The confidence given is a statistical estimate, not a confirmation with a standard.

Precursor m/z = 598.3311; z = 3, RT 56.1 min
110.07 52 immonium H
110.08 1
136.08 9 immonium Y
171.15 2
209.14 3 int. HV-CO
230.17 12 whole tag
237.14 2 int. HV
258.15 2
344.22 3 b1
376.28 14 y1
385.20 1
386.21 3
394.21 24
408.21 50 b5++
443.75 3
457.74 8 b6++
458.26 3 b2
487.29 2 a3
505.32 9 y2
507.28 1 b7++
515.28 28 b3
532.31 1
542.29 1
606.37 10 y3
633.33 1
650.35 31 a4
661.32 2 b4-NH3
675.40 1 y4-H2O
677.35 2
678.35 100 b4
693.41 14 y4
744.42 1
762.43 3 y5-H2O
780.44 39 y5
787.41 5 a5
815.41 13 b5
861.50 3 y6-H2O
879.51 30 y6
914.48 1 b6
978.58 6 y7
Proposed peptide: (+229.16)-NNGYHVVSSTEK(+229.16)
Assignment confidence: 99%
Theoretical neutral mass: 1791.9521 Da
Bond coverage: 11 of 11
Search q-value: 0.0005
From protein: Threonylcarbamoyladenosine tRNA methylthiotransferase MtaB (Dhaf_4295, B8FUN0)
Location: 35-46
Taxon: Desulfitobacterium hafniense
Neutral mass: 1791.971 Da

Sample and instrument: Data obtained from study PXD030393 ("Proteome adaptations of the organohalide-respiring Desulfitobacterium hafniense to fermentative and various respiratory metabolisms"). Organism: Desulfitobacterium hafniense DCB-2. Sample details: strain: DCB-2; material: cells; extract: OFF-Gel peptide fraction; fraction: 09. Digestion protease: trypsin. MS instrument: Orbitrap Fusion Lumos | fragmentation: HCD.